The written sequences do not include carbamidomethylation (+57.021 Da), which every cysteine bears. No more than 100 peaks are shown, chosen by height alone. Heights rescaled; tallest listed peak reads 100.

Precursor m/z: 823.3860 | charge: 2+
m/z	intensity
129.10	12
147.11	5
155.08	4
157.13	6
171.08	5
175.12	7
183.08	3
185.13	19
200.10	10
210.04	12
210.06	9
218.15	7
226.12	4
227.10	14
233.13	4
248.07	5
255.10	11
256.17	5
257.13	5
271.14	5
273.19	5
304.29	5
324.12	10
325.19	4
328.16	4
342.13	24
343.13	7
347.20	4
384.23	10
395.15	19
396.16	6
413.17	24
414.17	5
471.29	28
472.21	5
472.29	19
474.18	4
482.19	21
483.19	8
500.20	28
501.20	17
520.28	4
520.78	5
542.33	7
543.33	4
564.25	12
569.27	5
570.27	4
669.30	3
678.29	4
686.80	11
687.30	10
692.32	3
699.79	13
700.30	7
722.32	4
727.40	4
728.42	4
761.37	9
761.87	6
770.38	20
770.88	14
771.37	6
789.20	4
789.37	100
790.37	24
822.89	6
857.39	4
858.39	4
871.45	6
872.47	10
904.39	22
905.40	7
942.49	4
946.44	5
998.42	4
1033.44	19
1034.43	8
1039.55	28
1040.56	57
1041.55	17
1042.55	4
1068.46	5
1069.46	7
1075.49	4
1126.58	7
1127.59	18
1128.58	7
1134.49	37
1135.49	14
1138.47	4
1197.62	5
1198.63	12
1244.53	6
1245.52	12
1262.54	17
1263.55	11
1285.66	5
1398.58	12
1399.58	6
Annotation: 157.13 a2, 175.12 y1, 185.13 b2, 256.17 b3, 271.14 AAQ internal, 324.12 EDP-H2O internal, 328.16 AQQ internal, 342.13 EDP internal, 343.13 EDP internal M+1, 347.20 y3, 384.23 b4, 474.18 QTED internal, 564.25 y5, 686.80 y12-H2O++, 687.30 y12-H2O++ M+1, 692.32 y6, 722.32 y13-H2O++, 789.37 y7, 790.37 y7 M+1, 904.39 y8, 905.40 y8 M+1, 1033.44 y9, 1034.43 y9 M+1, 1134.49 y10, 1135.49 y10 M+1, 1244.53 y11-H2O, 1245.52 y11-NH3, 1262.54 y11, 1263.55 y11 M+1
Candidate: LAAQQTEDPQGCTAR
Confidence: near certain
Molecular formula: C65H108N22O26S
Error: +3.0 ppm
Intensity explained: 39%
Backbone bonds with an ion: 11 of 14
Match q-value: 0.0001
Source protein: Metallo-beta-lactamase domain-containing protein (TGGT1_246960, S7V1C7)
Location: 159-173
Protein's organism: Toxoplasma gondii
Precursor neutral mass: 1644.757 Da
Residues whose order the peaks leave open: L1-A2, G11-C12, T13-A14

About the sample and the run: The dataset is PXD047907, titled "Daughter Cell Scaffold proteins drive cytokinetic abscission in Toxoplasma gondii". The sample is from Toxoplasma gondii GT1. Conditions of this sample: material: tachyzoites. Proteins were digested with trypsin. Acquired on Q Exactive.